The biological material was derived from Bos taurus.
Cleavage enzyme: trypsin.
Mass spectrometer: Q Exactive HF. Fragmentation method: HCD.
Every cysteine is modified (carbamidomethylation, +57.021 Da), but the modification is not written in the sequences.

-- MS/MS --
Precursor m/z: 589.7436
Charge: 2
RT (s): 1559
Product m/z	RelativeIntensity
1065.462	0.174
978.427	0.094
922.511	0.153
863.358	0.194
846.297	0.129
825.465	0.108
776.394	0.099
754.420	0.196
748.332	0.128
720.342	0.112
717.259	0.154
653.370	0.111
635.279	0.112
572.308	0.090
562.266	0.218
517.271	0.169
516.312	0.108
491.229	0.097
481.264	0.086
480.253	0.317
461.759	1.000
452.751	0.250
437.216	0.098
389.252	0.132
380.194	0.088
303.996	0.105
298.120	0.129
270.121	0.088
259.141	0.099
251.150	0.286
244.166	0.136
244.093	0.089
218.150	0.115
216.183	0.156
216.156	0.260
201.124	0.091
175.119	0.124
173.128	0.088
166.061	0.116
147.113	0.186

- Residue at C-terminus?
  Lysine, written K.

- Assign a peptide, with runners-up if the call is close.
  1) EWDGEASCPK - 99%

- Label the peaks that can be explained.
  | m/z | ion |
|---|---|
| 147.11 | y1 |
| 244.17 | y2 |
| 491.23 | y4 |
| 562.27 | y5 |
| 748.33 | y7 |
| 863.36 | y8 |
| 298.12 | b2-H2O |

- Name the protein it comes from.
  Apoptosis and caspase activation inhibitor (AVEN, A0A3Q1NA18), residues 155 to 164.

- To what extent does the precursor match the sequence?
  The deviation from the calculated m/z of 589.7428 is +1.4 ppm.

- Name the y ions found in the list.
  y1, y2, y4, y5, y7 and y8.

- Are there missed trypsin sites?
  None.